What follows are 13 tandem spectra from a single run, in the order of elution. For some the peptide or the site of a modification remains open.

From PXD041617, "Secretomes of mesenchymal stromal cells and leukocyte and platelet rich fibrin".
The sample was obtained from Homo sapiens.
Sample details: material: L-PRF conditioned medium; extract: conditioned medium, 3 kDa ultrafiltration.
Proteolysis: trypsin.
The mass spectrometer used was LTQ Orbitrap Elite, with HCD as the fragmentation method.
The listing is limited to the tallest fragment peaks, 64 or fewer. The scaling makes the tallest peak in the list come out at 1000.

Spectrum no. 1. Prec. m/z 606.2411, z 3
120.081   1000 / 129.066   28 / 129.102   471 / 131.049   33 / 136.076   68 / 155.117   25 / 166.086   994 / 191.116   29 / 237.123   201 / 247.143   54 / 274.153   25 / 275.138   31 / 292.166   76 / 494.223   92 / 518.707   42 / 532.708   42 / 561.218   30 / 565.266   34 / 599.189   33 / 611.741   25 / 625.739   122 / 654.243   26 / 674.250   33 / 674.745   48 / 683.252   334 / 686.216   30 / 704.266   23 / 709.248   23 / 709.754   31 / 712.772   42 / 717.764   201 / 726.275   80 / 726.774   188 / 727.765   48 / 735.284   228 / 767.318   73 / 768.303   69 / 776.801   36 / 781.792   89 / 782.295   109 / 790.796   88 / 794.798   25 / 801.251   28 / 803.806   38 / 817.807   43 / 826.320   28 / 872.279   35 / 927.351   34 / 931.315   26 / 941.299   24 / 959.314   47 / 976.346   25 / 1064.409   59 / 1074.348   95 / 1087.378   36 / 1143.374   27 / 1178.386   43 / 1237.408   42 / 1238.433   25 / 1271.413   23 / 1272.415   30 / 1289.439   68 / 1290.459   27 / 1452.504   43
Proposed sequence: KYSDASDC(cam)HGEDSQAF
Posterior probability: 0.99
Runners-up: none close
Mass error: +0.5 ppm; Backbone bonds with an ion: 12 of 15
Annotated peaks: y1 at 166.086; y2 at 237.123; b2 at 292.166; b4 at 494.223; b5 at 565.266; b7 at 767.318; b8 at 927.351; b9 at 1064.409; b9^2+ at 532.708; b10^2+ at 561.218; b11^2+ at 625.739; b12^2+ at 683.252; b13^2+ at 726.774; b14^2+ at 790.796; b15^2+ at 826.320; b2-H2O at 274.153; b2-NH3 at 275.138; b12-H2O^2+ at 674.250; b12-NH3^2+ at 674.745; b13-H2O^2+ at 717.764; b14-H2O^2+ at 781.792; b15-NH3^2+ at 817.807; immonium F at 120.081; immonium Y at 136.076; b14-H2O^2+ iso1 at 782.295

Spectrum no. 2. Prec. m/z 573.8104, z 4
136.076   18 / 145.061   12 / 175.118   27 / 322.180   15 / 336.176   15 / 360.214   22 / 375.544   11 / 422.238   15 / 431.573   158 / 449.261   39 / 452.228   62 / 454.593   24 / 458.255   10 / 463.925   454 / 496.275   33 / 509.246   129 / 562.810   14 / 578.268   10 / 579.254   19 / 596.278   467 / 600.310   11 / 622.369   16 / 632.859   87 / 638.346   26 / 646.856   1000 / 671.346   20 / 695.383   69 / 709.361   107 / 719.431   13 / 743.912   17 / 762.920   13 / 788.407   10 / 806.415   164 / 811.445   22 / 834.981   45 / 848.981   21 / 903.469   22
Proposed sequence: (cam)-KREEAPSLRPAPPPISGGGYR
Posterior probability: 0.35
Runners-up: KRE(cam)EAPSLRPAPPPISGGGYR - 0.15; KREE(cam)APSLRPAPPPISGGGYR - 0.15; K(cam)REEAPSLRPAPPPISGGGYR - 0.05; anything else - 0.30
Positional isomers that this scan does not fully resolve.
Annotated peaks for the leading candidate: y1 at 175.118; y4 at 452.228; y5 at 509.246; y6 at 596.278; y7 at 709.361; y8 at 806.415; y9 at 903.469; y15^2+ at 762.920; y16^2+ at 811.445; b4 at 600.310; b5 at 671.346; b5^2+ at 336.176; b9^2+ at 562.810; b9^3+ at 375.544; b11^2+ at 646.856; b11^3+ at 431.573; b12^2+ at 695.383; b12^3+ at 463.925; b13^2+ at 743.912; b13^3+ at 496.275; b15^2+ at 848.981; y6-H2O at 578.268; y6-NH3 at 579.254; y8-H2O at 788.407; b11-NH3^2+ at 638.346; int SG at 145.061; int PSLRPA at 622.369; immonium Y at 136.076

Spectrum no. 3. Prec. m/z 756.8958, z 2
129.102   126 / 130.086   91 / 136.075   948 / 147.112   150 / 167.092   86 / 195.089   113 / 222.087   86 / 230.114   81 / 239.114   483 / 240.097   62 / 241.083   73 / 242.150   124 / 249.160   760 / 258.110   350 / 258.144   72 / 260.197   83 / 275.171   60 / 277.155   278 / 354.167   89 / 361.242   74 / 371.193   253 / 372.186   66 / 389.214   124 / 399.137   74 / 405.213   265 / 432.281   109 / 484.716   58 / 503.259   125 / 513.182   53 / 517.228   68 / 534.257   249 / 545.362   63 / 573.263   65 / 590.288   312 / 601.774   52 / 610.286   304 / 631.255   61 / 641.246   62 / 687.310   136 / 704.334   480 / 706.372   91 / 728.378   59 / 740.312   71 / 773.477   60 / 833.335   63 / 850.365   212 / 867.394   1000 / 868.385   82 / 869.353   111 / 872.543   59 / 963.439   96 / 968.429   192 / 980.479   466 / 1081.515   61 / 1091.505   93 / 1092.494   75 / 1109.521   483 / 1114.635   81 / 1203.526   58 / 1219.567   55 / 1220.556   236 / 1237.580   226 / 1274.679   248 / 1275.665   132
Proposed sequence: THC(cam)NQVEVIATLK
Posterior probability: 0.99
Runners-up: none close
Mass error: +0.3 ppm; Backbone bonds with an ion: 12 of 12
Annotated peaks: y1 at 147.112; y2 at 260.197; y3 at 361.242; y4 at 432.281; y5 at 545.362; y7 at 773.477; y8 at 872.543; y10 at 1114.635; y11 at 1274.679; y12^2+ at 706.372; b2 at 239.114; b4 at 513.182; b5 at 641.246; b6 at 740.312; b7 at 869.353; b8 at 968.429; b8^2+ at 484.716; b9 at 1081.515; y1-H2O at 129.102; y1-NH3 at 130.086

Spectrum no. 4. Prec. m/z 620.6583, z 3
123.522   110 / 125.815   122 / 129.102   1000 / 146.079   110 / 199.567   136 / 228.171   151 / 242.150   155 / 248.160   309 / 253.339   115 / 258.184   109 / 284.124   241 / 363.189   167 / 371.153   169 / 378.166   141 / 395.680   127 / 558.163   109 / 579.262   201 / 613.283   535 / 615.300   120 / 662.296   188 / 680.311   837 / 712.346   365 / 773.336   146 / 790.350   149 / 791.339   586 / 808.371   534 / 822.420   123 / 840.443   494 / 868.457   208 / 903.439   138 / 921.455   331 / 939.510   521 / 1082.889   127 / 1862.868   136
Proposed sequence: VKPGESLEVIQTTDDTK
Posterior probability: 0.99
Runners-up: none close
Mass error: +0.4 ppm; Backbone bonds with an ion: 8 of 16
Annotated peaks: y2 at 248.160; y3 at 363.189; y5 at 579.262; y6 at 680.311; y7 at 808.371; y8 at 921.455; b2 at 228.171; b8 at 840.443; b9 at 939.510; y1-H2O at 129.102; y6-H2O at 662.296; y7-H2O at 790.350; y7-NH3 at 791.339; y7-H2O^2+ at 395.680; y8-H2O at 903.439; int IQ at 242.150; int PGE at 284.124; int PGES at 371.153; int PGESLE at 613.283

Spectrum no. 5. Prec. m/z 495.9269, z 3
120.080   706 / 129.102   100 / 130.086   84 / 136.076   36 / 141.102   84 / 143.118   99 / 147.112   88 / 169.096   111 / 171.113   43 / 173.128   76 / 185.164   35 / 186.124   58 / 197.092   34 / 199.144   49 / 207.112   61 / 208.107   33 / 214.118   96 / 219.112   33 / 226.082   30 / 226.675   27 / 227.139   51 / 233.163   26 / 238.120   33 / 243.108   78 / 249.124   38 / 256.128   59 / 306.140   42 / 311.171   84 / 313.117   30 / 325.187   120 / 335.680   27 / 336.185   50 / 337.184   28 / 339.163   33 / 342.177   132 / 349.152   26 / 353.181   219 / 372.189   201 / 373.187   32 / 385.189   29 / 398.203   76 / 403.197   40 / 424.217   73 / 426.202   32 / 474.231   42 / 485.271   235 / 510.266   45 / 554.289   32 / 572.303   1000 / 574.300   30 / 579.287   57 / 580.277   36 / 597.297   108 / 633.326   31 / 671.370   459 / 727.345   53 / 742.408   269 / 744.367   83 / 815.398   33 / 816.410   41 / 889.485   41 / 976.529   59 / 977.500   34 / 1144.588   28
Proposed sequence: VNQPASFAVSLN(-nh3)GAK
Posterior probability: 0.70
Runners-up: anything else - 0.30
Annotated peaks: y1 at 147.112; y4 at 372.189; y5 at 485.271; y6 at 572.303; y7 at 671.370; y7^2+ at 336.185; y8 at 742.408; y9 at 889.485; y12 at 1144.588; b2 at 214.118; b3 at 342.177; b5 at 510.266; b6 at 597.297; b7 at 744.367; b8 at 815.398; y1-H2O at 129.102; y1-NH3 at 130.086; y6-H2O at 554.289; b2-NH3 at 197.092; b6-H2O at 579.287; b6-NH3 at 580.277; b7-NH3 at 727.345; a2 at 186.124; int PA-CO at 141.102; int AV-CO at 143.118; int PA at 169.096; int AV at 171.113; int FA at 219.112; int N(-nh3)GA at 226.082; int PAS-H2O at 238.120; int NQ at 243.108; int PAS at 256.128; int LN(-nh3)GA at 339.163; int PASF at 403.197; int PASFA at 474.231; immonium F at 120.080

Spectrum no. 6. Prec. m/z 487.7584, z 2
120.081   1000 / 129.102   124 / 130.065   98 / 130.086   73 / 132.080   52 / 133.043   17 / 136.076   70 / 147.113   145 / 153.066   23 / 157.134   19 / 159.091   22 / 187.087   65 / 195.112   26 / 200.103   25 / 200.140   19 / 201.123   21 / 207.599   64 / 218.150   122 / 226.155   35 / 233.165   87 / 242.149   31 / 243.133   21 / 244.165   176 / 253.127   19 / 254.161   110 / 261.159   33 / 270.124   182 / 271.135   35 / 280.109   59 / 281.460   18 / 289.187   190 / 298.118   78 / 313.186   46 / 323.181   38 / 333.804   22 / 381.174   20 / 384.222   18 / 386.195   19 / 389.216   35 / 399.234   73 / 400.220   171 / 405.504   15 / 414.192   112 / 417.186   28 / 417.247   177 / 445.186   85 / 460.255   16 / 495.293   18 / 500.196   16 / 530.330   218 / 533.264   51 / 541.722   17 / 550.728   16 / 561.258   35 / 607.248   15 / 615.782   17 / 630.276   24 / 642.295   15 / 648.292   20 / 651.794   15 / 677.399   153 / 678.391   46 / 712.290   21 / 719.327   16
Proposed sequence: (pyro)-EWFLQAAK
Posterior probability: 0.75
Runners-up: anything else - 0.25
Annotated peaks: y1 at 147.113; y2 at 218.150; y3 at 289.187; y4 at 417.247; y5 at 530.330; y6 at 677.399; b2 at 298.118; b3 at 445.186; y1-H2O at 129.102; y1-NH3 at 130.086; y2-H2O at 200.140; y2-NH3 at 201.123; y4-H2O at 399.234; y4-NH3 at 400.220; b2-H2O at 280.109; a2 at 270.124; int QA at 200.103; int FL-CO at 233.165; int LQ at 242.149; int FL at 261.159; int LQA at 313.186; int LQAA at 384.222; int FLQ at 389.216; int FLQA at 460.255; immonium F at 120.081; immonium W at 159.091

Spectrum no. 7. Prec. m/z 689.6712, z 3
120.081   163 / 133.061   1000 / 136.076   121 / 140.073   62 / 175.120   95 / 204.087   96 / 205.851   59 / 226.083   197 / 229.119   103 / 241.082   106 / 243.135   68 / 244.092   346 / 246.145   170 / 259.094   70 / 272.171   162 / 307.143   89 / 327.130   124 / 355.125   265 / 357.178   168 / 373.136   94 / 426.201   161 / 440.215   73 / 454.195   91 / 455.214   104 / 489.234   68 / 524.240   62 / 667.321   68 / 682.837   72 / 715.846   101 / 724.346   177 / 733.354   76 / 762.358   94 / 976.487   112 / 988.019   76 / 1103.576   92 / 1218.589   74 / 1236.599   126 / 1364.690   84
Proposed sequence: EENVGLHQTLDQTLNELN
Posterior probability: 0.90
Runners-up: none close
Mass error: +0.1 ppm; Backbone bonds with an ion: 8 of 17
Annotated peaks: y1 at 133.061; y2 at 246.145; y4 at 489.234; b2 at 259.094; b3 at 373.136; b11 at 1236.599; b12^2+ at 682.837; b13^2+ at 733.354; y2-NH3 at 229.119; y3-H2O at 357.178; b2-H2O at 241.082; b3-H2O at 355.125; b4-H2O at 454.195; b7-NH3 at 762.358; b10-H2O at 1103.576; b11-H2O at 1218.589; b13-H2O^2+ at 724.346; int EN-H2O at 226.083; int EL at 243.135; int EN at 244.092

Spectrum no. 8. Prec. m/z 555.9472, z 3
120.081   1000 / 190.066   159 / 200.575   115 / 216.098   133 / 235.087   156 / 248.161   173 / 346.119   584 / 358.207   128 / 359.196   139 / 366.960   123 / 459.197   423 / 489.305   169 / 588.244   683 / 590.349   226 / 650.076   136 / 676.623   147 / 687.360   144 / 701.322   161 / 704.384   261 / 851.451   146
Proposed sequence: (cam)-C(cam)QLEINFNTLQTK
Posterior probability: 0.75
Runners-up: anything else - 0.25
Annotated peaks: y2 at 248.161; y4 at 489.305; y5 at 590.349; y6 at 704.384; y7 at 851.451; b2 at 346.119; b3 at 459.197; b4 at 588.244; b5 at 701.322; y3-H2O at 358.207; y3-NH3 at 359.196; y6-NH3 at 687.360; a1 at 190.066; int NT at 216.098; immonium F at 120.081

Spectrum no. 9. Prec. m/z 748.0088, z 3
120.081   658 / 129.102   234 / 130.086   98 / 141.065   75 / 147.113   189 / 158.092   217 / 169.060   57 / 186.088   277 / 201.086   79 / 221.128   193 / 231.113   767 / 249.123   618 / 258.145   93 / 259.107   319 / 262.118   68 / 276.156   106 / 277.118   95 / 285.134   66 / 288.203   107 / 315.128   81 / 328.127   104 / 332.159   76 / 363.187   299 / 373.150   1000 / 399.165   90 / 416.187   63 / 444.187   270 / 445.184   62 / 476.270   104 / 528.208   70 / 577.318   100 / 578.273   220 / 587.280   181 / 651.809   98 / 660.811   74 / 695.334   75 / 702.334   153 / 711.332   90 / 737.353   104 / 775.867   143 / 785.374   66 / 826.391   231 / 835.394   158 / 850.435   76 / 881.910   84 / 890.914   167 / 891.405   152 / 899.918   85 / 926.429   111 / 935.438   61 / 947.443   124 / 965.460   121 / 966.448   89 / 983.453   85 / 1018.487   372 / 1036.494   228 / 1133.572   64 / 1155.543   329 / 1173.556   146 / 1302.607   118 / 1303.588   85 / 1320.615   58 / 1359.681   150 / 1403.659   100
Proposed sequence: no confident match

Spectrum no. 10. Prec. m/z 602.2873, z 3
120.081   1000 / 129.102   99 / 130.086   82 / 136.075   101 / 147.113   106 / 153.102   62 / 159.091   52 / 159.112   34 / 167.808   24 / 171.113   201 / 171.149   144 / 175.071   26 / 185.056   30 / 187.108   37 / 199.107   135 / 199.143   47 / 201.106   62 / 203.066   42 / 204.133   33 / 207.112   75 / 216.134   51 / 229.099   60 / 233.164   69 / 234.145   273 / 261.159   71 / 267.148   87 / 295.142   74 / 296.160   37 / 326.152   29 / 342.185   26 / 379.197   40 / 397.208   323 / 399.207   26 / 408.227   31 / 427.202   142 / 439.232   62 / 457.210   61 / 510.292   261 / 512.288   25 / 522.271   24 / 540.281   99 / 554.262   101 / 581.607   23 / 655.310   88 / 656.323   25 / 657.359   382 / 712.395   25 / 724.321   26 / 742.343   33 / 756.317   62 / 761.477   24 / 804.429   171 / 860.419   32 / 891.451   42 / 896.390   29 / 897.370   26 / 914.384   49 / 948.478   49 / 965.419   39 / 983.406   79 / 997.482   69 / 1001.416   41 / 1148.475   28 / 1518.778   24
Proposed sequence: TPPMLDSDGSFFLYSK
Posterior probability: 0.99
Runners-up: none close
Mass error: +0.6 ppm; Backbone bonds with an ion: 14 of 15
Annotated peaks: y1 at 147.113; y2 at 234.145; y3 at 397.208; y4 at 510.292; y5 at 657.359; y6 at 804.429; y7 at 891.451; y8 at 948.478; b2 at 199.107; b3 at 296.160; b4 at 427.202; b5 at 540.281; b6 at 655.310; b7 at 742.343; b9 at 914.384; b10 at 1001.416; y1-H2O at 129.102; y1-NH3 at 130.086; y2-H2O at 216.134; y3-H2O at 379.197; b5-H2O at 522.271; b9-H2O at 896.390; b10-H2O at 983.406; a2 at 171.113; a4 at 399.207; a5 at 512.288; int DS-CO at 175.071; int DS-H2O at 185.056; int PM-CO at 201.106; int DS at 203.066; int PM at 229.099; int FL-CO at 233.164; int FL at 261.159; int FF-CO at 267.148; int FF at 295.142; int PPM at 326.152; int PML at 342.185; int FFL at 408.227; int PMLD at 457.210; int PPMLD at 554.262; immonium F at 120.081; immonium Y at 136.075

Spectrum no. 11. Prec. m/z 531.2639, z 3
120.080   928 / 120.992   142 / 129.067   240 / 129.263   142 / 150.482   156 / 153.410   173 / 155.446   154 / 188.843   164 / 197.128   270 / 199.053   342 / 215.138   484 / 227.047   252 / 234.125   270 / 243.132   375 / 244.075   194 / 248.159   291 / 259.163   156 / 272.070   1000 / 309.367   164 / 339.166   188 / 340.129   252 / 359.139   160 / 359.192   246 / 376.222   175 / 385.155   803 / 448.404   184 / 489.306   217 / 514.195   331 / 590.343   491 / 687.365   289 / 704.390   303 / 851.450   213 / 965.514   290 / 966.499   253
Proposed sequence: C(cam)Q(-nh3)LEINFNTLQTK
Posterior probability: 0.75
Runners-up: anything else - 0.25
Annotated peaks: y2 at 248.159; y3 at 376.222; y4 at 489.306; y5 at 590.343; y6 at 704.390; y7 at 851.450; y8 at 965.514; b2 at 272.070; b3 at 385.155; b4 at 514.195; y3-NH3 at 359.192; y6-NH3 at 687.365; a2 at 244.075; int TL-H2O at 197.128; int TL at 215.138; int LE at 243.132; immonium F at 120.080

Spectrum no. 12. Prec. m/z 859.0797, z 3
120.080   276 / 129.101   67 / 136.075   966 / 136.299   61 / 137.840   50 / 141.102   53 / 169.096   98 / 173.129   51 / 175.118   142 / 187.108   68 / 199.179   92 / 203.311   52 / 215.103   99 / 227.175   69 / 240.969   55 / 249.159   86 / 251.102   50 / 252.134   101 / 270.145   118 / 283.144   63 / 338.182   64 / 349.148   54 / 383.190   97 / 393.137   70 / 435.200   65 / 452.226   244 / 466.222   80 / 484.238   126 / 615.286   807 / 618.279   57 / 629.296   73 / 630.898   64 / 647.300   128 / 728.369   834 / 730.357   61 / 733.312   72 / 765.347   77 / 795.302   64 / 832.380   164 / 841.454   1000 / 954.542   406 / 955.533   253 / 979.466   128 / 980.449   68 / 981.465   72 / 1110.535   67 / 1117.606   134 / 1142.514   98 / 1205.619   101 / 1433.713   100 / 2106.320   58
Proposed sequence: VDPATYGQFYGGDSYIILYNYR
Posterior probability: 0.99
Runners-up: none close
Mass error: +4.1 ppm; Backbone bonds with an ion: 15 of 21
Annotated peaks: y1 at 175.118; y2 at 338.182; y3 at 452.226; y4 at 615.286; y5 at 728.369; y6 at 841.454; y7 at 954.542; y8 at 1117.606; y12 at 1433.713; b2 at 215.103; b4 at 383.190; b5 at 484.238; b6 at 647.300; b8 at 832.380; b9 at 979.466; b10 at 1142.514; y3-NH3 at 435.200; b5-H2O at 466.222; b6-H2O at 629.296; a2 at 187.108; int PA-CO at 141.102; int PA at 169.096; int II-CO at 199.179; int II at 227.175; int SY at 251.102; int PAT-H2O at 252.134; int PAT at 270.145; int YGQ at 349.148; int YGGD at 393.137; immonium F at 120.080; immonium Y at 136.075

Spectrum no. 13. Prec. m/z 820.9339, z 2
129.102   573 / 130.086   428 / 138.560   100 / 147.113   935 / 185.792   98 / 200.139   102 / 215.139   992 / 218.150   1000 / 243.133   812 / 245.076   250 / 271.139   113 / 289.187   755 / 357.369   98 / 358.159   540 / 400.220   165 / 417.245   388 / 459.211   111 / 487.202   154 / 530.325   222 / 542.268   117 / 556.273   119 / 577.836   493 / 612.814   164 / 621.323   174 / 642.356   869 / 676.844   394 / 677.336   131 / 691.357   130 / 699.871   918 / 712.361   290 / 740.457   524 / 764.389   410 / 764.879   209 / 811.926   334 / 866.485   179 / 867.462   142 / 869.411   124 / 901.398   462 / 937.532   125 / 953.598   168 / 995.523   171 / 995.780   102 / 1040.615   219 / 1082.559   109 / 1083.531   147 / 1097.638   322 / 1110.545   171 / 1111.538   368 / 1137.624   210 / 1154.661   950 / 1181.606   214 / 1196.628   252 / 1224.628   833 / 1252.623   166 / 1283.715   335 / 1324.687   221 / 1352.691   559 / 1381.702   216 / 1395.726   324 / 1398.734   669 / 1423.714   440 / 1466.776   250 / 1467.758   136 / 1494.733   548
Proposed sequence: LEDEGGSGRPLLQAAK
Posterior probability: 0.99
Runners-up: none close
Mass error: +0.2 ppm; Backbone bonds with an ion: 13 of 15
Annotated peaks: y1 at 147.113; y2 at 218.150; y3 at 289.187; y4 at 417.245; y5 at 530.325; y7 at 740.457; y9 at 953.598; y10 at 1040.615; y11 at 1097.638; y12 at 1154.661; y12^2+ at 577.836; y13 at 1283.715; y13^2+ at 642.356; y14 at 1398.734; y14^2+ at 699.871; y15^2+ at 764.389; b2 at 243.133; b3 at 358.159; b4 at 487.202; b9 at 901.398; b11 at 1111.538; b11^2+ at 556.273; b12 at 1224.628; b12^2+ at 612.814; b13 at 1352.691; b13^2+ at 676.844; b14 at 1423.714; b14^2+ at 712.361; y1-H2O at 129.102; y1-NH3 at 130.086; y2-H2O at 200.139; y4-NH3 at 400.220; y12-NH3 at 1137.624; y14-NH3 at 1381.702; y14-NH3^2+ at 691.357; a2 at 215.139; a4 at 459.211; a12 at 1196.628; a13 at 1324.687; a14 at 1395.726; parent-H2O^2+ at 811.926; int ED at 245.076; int QAA at 271.139